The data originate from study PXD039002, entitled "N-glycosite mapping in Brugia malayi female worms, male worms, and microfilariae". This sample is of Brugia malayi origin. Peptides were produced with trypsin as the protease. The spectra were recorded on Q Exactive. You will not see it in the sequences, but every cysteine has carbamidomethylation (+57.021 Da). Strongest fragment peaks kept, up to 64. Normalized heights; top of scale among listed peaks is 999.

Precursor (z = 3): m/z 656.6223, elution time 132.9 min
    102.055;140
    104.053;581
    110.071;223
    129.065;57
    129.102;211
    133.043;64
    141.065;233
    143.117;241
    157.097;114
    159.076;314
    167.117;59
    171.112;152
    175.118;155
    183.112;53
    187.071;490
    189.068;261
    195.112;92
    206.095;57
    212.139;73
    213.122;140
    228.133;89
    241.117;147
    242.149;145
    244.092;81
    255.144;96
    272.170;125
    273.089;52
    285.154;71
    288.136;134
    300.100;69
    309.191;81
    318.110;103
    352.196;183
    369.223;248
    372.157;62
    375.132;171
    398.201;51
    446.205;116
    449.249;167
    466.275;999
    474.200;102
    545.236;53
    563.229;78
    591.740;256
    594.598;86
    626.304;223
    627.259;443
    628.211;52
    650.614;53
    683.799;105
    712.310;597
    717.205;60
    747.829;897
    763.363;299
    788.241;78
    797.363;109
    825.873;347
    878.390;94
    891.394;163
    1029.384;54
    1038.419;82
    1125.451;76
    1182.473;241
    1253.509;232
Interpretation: GEMGVAGIAGSCDHCPPPR
Est. probability: 99%
Monoisotopic mass: 1966.8448 Da | Precursor error: +0.1 ppm | Matched intensity: 89% | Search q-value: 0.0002 | Organism: Brugia malayi | Neutral mass: 1966.845 Da | Residues whose order the peaks leave open: G1-E2
Peak assignments: 466.275: y4, 747.829: y14²⁺, 712.310: y13²⁺, 104.053: imm M, 187.071: b2, 627.259: y11²⁺, 825.873: y16²⁺, 159.076: a2, 763.363: y6, 189.068: internal-MG, 591.740: y10²⁺, 369.223: y3, 143.117: internal-VA-CO, 1182.473: y10, 1253.509: y11, 110.071: imm H, 626.304: y5, 129.102: internal-GV-CO, 352.196: y3-NH3, 375.132: b4, 449.249: y4-NH3, 891.394: y17²⁺, 175.118: y1, 171.112: internal-VA, 242.149: internal-AGI, 102.055: imm E, 288.136: internal-MGV, 272.170: y2, 446.205: a5, 157.097: internal-GV, 797.363: y15²⁺, 683.799: y12²⁺, 318.110: b3, 474.200: b5, 255.144: y2-NH3, 878.390: y7, 195.112: internal-PP, 228.133: internal-GVA, 594.598: y17³⁺, 1038.419: y8, 563.229: y9²⁺, 1125.451: y9, 285.154: internal-GVAG, 300.100: b3-H2O, 133.043: imm C(cam), 167.117: internal-PP-CO, 129.065: internal-AG, 545.236: b6, 650.614: precursor-H2O³⁺